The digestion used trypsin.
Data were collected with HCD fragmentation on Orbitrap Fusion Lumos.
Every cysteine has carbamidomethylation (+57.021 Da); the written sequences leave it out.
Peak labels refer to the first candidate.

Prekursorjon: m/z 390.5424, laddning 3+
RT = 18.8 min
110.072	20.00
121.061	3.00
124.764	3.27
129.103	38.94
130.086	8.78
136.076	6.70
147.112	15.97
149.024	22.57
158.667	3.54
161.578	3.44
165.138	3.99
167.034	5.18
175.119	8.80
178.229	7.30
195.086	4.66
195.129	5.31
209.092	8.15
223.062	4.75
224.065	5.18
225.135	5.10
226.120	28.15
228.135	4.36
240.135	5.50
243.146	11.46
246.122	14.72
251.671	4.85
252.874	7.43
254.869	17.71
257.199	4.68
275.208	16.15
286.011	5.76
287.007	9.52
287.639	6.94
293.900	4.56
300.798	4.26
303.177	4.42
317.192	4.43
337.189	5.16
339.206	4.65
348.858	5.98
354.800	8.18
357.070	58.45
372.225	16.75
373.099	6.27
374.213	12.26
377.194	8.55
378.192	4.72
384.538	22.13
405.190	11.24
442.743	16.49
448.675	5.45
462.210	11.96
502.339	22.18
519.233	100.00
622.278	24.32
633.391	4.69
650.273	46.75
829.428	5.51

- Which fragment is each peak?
  - 110.072: imm. H
- 129.103: y1-H2O
- 130.086: y1-NH3
- 147.112: y1
- 195.086: int. HG
- 195.129: y3 2+
- 228.135: int. IN
- 243.146: int. NK
- 251.671: y4 2+
- 257.199: y2-H2O
- 275.208: y2
- 317.192: y5 2+
- 337.189: y6-NH3 2+
- 372.225: y3-NH3
- 374.213: y7 2+
- 384.538: precursor-H2O 3+
- 405.190: b4-H2O
- 442.743: y8 2+
- 462.210: b5-H2O
- 502.339: y4
- 519.233: b6-H2O
- 650.273: b7-H2O

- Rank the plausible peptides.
  EGVHGGMINKK
Assignment confidence: very high
Next best: none found

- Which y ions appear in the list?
  y1, y2, y3, y4, y5, y7 and y8.

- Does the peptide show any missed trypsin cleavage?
  It contains 1, located after K10.